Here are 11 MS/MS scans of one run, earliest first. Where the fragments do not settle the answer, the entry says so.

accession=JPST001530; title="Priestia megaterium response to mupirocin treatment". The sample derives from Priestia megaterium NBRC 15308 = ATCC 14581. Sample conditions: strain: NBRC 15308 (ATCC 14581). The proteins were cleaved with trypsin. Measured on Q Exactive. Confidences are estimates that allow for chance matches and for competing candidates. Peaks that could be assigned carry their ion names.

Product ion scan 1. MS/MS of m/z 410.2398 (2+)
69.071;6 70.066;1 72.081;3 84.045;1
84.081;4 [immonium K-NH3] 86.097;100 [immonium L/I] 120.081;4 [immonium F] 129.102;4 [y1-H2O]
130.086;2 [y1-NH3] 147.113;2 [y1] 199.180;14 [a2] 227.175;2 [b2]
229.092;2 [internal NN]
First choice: ILNNFAK (favoured)
Measured neutral mass: 818.465 Da

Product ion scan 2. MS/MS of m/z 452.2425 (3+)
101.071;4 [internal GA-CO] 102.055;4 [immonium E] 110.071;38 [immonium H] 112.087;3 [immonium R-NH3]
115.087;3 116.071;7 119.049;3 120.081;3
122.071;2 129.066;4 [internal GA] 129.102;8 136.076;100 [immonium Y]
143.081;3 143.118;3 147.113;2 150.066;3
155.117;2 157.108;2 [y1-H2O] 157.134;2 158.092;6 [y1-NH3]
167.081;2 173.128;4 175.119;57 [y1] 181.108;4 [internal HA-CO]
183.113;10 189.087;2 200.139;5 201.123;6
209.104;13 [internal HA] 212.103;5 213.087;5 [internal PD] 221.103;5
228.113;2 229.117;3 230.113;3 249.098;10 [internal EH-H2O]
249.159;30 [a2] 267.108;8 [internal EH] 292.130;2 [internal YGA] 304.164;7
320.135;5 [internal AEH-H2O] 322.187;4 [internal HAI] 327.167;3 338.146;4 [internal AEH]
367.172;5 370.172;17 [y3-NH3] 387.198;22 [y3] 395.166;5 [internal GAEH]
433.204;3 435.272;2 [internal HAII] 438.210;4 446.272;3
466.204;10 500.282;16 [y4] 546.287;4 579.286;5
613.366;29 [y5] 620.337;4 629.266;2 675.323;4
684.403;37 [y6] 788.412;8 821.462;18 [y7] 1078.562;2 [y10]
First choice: LYGAEHAIIPDR (secure)
Mods: none; Elemental formula: C61H95N17O18; Protein: UDP-N-acetylglucosamine 1-carboxyvinyltransferase (murA, A0A0B6AJU0); Measured neutral mass: 1353.706 Da; Stretches of unproven order: L1-Y2, G3-E5, P10-D11

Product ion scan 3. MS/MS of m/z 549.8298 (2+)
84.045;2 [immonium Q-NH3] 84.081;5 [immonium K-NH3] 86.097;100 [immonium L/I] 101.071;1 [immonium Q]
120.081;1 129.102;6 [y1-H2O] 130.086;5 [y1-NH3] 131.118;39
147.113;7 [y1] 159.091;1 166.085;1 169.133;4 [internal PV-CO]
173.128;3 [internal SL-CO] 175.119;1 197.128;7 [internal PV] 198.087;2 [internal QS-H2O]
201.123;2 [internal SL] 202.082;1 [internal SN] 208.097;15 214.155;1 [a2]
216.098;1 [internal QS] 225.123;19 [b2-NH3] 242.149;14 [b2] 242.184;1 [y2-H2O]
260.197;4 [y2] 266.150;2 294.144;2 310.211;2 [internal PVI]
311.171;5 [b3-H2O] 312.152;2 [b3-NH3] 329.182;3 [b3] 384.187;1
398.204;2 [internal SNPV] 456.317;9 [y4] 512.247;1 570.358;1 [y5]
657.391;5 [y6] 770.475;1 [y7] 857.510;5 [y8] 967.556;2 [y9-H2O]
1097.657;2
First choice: LQSLSNPVIK (secure)
Mods: none; Elemental formula: C49H87N13O15; Protein: Ornithine aminotransferase (rocD, A0A0B6AK49); Measured neutral mass: 1097.645 Da; Stretches of unproven order: L1-Q2, P7-V8

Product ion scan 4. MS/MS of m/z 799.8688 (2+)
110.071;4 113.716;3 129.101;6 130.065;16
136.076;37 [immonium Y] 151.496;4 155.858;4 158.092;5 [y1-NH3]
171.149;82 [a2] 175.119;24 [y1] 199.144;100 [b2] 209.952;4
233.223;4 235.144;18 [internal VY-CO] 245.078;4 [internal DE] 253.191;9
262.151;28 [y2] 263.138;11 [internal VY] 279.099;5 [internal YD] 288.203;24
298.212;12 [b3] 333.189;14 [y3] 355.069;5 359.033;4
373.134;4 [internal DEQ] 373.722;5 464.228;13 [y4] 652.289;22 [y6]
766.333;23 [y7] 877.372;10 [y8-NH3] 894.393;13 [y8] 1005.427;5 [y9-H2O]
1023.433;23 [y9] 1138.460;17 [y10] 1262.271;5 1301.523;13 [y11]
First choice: VVVYDEQNGMMASR (secure)
Mods: none; Elemental formula: C66H107N19O23S2; Protein: Rhodanese-like domain protein (BG04_4271, A0A0B6AU49); Measured neutral mass: 1597.723 Da; Stretches of unproven order: G9-M10

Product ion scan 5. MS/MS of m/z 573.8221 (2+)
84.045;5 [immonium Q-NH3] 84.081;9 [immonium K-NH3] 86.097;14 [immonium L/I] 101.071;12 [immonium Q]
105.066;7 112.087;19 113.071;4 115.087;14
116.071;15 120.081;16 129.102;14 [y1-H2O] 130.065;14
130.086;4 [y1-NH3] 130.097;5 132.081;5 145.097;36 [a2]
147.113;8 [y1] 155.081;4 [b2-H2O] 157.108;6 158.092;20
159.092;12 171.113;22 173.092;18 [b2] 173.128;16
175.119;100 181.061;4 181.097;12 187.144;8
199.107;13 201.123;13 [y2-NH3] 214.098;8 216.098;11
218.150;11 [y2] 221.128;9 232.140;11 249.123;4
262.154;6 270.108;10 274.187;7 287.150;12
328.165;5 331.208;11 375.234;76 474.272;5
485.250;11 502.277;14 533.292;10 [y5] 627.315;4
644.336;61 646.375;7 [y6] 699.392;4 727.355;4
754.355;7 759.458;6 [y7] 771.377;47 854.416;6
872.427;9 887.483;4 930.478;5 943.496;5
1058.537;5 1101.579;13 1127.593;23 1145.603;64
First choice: TASQLISLDAK (probable)
Mods: none; Elemental formula: C49H87N13O18; Protein: Probable manganese-dependent inorganic pyrophosphatase (ppaC, A0A0B6AIG3); Measured neutral mass: 1145.630 Da; Stretches of unproven order: T1-A2, S3-Q4, S7-D9

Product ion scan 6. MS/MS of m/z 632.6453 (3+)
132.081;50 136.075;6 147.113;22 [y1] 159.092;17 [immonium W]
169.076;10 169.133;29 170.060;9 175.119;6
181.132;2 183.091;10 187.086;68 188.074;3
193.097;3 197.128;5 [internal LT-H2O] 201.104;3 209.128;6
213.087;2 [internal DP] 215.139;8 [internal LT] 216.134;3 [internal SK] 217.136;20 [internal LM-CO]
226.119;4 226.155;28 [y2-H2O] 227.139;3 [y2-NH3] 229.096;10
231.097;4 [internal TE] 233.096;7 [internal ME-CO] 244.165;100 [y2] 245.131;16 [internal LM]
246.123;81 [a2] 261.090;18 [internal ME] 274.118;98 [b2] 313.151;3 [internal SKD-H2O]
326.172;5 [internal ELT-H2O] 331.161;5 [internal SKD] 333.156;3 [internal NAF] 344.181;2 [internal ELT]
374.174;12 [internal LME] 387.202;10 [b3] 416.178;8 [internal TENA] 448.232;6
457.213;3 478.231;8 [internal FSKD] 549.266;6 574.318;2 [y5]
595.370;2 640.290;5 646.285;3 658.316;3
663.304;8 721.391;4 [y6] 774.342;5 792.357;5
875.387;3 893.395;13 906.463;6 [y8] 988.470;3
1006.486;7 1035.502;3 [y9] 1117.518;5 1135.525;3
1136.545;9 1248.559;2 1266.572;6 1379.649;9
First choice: SWLMELTENAFSKDPK (secure)
Mods: none; Elemental formula: C85H130N20O27S; Measured neutral mass: 1894.914 Da; Stretches of unproven order: S1-W2, M4-T7, N9-A10, S12-D14

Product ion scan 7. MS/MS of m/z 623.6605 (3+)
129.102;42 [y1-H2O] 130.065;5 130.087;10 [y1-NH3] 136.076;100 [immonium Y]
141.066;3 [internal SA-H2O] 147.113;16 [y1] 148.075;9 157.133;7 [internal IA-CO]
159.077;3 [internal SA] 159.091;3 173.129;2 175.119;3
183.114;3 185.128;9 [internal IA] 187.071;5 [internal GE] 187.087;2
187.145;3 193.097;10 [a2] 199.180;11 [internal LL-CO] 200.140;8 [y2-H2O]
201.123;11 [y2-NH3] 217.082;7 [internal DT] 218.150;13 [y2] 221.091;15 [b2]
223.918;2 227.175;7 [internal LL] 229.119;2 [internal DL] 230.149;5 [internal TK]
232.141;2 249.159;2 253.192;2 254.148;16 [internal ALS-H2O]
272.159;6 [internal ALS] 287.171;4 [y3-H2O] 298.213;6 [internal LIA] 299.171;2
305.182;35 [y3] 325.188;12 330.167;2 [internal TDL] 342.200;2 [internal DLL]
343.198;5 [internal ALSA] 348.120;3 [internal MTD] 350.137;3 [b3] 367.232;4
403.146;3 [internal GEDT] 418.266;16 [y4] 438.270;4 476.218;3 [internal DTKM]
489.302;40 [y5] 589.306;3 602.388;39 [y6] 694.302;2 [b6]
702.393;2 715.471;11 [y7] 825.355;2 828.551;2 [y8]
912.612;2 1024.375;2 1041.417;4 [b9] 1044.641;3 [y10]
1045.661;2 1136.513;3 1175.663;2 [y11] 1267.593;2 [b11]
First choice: YGEDTKMTDLLIALSAK (secure)
Mods: none; Elemental formula: C82H137N19O28S; Protein: Aspartokinase (BG04_4442, A0A0B6AJH7); Measured neutral mass: 1867.960 Da; Stretches of unproven order: Y1-G2, D4-K6, T8-D9

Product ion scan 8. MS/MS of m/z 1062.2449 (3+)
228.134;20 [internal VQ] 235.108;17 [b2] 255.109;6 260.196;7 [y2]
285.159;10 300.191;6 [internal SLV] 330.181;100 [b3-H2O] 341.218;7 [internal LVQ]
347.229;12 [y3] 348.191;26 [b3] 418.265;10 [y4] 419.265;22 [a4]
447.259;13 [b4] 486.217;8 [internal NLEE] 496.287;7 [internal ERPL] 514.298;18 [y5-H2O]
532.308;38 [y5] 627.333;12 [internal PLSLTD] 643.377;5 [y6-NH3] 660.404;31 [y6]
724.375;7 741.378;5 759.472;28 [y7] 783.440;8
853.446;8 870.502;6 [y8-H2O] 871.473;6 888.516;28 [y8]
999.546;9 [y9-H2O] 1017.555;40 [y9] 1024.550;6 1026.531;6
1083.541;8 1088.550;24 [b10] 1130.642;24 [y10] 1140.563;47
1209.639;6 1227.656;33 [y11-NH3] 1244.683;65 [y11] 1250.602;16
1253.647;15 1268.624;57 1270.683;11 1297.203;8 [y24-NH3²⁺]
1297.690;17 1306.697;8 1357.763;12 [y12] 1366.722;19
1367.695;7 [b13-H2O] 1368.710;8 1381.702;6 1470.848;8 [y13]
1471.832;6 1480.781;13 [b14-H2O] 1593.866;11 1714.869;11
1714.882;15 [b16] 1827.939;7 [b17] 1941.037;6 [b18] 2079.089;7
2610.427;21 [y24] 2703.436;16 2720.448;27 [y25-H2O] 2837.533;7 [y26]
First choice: FSLVQGGNERPLSLTDLINLEEVKNASLK (secure)
Mods: none; Elemental formula: C140H234N38O46; Protein: Processed acidic surface protein (BG04_80, A0A0B6APG9); Measured neutral mass: 3183.713 Da; Stretches of unproven order: F1-S2, G6-R10, P11-D16, L28-K29

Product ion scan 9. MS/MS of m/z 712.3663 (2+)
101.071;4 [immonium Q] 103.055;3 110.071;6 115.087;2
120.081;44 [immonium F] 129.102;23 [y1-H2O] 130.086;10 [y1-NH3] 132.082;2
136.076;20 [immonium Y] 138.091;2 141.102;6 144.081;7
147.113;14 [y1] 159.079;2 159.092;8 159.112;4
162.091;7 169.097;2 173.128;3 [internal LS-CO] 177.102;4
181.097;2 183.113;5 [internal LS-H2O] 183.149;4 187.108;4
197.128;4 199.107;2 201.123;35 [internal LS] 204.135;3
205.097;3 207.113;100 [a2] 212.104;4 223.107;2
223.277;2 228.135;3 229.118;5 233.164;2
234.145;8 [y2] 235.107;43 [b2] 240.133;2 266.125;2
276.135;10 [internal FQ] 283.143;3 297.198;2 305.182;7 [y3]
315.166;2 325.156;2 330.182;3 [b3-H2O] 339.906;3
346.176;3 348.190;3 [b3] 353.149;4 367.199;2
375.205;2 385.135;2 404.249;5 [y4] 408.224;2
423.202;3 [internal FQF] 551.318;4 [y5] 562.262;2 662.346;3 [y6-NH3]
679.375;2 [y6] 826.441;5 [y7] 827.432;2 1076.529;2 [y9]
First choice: SFLSYFQFVASK (secure)
Mods: none; Elemental formula: C70H98N14O18; Protein: ClpXP adapter protein SpxH (spxH, A0A0B6AP48); Measured neutral mass: 1422.718 Da; Stretches of unproven order: S1-F2, S4-Y5

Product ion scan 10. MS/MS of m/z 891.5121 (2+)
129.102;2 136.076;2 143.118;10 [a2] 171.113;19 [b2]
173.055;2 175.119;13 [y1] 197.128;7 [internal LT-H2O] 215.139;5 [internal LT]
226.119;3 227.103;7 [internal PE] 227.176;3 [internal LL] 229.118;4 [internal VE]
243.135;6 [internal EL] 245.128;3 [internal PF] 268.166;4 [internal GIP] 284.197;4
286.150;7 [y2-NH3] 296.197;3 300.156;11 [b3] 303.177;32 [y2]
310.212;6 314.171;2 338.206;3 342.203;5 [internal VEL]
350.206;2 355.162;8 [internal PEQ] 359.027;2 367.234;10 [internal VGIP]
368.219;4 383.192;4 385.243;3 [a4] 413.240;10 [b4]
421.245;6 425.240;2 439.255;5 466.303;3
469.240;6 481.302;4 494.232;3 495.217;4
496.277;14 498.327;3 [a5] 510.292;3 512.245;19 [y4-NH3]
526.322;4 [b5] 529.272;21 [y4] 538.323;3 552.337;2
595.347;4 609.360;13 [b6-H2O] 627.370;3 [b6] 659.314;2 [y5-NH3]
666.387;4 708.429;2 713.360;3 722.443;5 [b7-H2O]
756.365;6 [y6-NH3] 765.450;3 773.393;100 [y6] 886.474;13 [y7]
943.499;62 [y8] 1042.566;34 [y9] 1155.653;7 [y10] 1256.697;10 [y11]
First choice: AVELLTLVGIPFPEQR (secure)
Mods: none; Elemental formula: C83H136N20O23; Protein: Uncharacterized protein (BG04_2999, A0A0B6ARA6); Measured neutral mass: 1781.010 Da; Stretches of unproven order: A1-V2, P11-F12, P13-E14

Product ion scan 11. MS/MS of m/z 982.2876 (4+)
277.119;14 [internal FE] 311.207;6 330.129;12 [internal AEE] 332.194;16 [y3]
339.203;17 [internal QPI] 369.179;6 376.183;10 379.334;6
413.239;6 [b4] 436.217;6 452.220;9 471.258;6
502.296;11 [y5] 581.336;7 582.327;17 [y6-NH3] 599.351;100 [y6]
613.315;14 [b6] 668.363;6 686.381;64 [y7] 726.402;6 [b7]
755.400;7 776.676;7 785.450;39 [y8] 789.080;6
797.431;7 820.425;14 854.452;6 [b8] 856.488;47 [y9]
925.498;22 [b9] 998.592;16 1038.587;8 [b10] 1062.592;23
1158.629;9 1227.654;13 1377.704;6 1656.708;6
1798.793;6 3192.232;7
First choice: VLAEEALQAILGEPTSAVVHQPIQSIFEVAVSPGLANK (probable)
Mods: none; Elemental formula: C177H289N45O55; Protein: Precorrin-3B C17-methyltransferase (cobJ, A0A0B6ABQ0); Measured neutral mass: 3925.121 Da; Stretches of unproven order: V1-E4, E5-A6, L11-V29, G34-L35, A36-K38